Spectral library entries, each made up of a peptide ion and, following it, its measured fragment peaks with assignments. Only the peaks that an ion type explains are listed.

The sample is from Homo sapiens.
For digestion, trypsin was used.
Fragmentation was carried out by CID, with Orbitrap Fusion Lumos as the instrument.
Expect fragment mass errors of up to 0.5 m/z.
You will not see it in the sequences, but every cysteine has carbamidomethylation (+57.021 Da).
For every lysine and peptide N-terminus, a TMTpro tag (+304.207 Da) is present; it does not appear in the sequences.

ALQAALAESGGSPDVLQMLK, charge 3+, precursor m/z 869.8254
451.3;8432 "y1"
452.3;2907 "y1 13C"
564.5;4563 "y2"
565.5;1993 "y2 13C"
624.6;9999 "y8++"
680.9;4101 "b12++"
688.4;2025 "b4"
695.5;3266 "y3"
759.3;4323 "b5"
760.3;2491 "b5 13C"
823.6;2663 "y4"
872.5;1899 "b6"
1022.7;3142 "b18++"
1072.6;3752 "b8"
1073.7;2325 "b8 13C"
1079.6;5932 "b19++"
1159.6;1987 "b9"
1247.8;8813 "y8"
1248.7;5683 "y8 13C"
1360.7;5219 "b12"
1361.7;3872 "b12 13C"
Certainty: 0.99